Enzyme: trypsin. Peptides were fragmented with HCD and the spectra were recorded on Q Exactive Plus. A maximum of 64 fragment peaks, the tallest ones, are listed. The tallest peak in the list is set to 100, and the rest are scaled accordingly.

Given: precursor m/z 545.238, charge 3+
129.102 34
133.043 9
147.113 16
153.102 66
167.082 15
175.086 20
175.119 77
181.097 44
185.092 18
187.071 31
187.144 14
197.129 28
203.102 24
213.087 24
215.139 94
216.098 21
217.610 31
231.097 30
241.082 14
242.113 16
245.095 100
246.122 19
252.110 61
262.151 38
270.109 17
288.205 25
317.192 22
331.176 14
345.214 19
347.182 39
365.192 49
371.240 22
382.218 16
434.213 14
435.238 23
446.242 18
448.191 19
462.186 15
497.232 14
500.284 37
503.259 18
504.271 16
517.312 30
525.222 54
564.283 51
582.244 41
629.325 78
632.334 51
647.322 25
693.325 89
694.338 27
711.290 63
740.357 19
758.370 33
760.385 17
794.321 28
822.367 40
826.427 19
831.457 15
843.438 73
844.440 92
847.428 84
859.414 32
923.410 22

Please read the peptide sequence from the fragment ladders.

Precursor m/z 545.238, charge 3+, neutral mass 1632.692 Da.

Reading from the C-terminal end, the y series starts at water plus a proton (19.018):
y1 175.119: +156.101 = R
y2 288.205: +113.086 = L/I
y3 435.238: +147.033 = M(+15.99)
y4 564.283: +129.045 = E
y5 693.325: +129.042 = E
y6 822.367: +129.042 = E
y7 923.410: +101.043 = T
Taking the last y ion from MH+ leaves 710.29 = an unresolved gap

b ions read from the N-terminal end; the starting point is a proton (1.007):
b2 252.110: +251.103 = maybe H + N; order not shown
b3 365.192: +113.082 = L/I
b4 525.222: +160.030 = C(+57.02)
b5 582.244: +57.022 = G
b6 711.290: +129.046 = E

These singly charged ions give only part of the sequence: [gap 251.103]LC[Carbamidomethyl]GETEEEM[Oxidation]LR. L is written for L/I.

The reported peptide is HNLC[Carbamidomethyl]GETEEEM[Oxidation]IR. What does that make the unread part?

251.103 Da is HN, whose residues add up to 251.102.
Its calculated mass is 1632.687 Da, and the precursor gives 1632.692.

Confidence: very strong
Fragment matches:
  175.119 y1 +R
  288.205 y2 +I
  435.238 y3 +M[Oxidation]
  564.283 y4 +E
  693.325 y5 +E
  822.367 y6 +E
  923.410 y7 +T
  252.110 b2 +HN
  365.192 b3 +L
  525.222 b4 +C[Carbamidomethyl]
  582.244 b5 +G
  711.290 b6 +E
  371.240 y3-64
  500.284 y4-64
  629.325 y5-64
  758.370 y6-64
  859.414 y7-64
  347.182 b3-18
  794.321 b7-18
  462.186 b8-18^2
  497.232 a4
  133.043 imm C(cam)